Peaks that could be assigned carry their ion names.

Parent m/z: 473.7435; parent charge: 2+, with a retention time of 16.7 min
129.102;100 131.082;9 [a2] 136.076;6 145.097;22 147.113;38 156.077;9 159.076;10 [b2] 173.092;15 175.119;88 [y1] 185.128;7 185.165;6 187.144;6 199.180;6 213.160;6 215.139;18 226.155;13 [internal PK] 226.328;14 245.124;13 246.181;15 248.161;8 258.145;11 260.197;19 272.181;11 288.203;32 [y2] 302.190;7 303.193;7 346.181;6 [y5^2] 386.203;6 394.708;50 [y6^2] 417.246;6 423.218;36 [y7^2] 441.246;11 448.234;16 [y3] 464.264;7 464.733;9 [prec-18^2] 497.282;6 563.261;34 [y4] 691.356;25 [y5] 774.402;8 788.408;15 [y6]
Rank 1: TGPKDC[+57.0215]LR (confident)
Modifications: carbamidomethylation on C6
Calculated mass: 945.4702 Da
Precursor mass error: +2.4 ppm
Explained intensity: 47%
Bond coverage: 7 of 7
Protein: RCG55706 (Stam, A0A0G2K9W6)
Location: 41-48
Observed mass: 945.472 Da
Stretches of unproven order: none

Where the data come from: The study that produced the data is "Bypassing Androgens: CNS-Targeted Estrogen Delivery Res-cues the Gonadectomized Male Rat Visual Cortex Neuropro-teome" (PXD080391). The biological material was derived from Rattus norvegicus. Experimental condition: strain: Brown Norway; material: visual cortex. Digest: trypsin. Acquired on Orbitrap Exploris 480.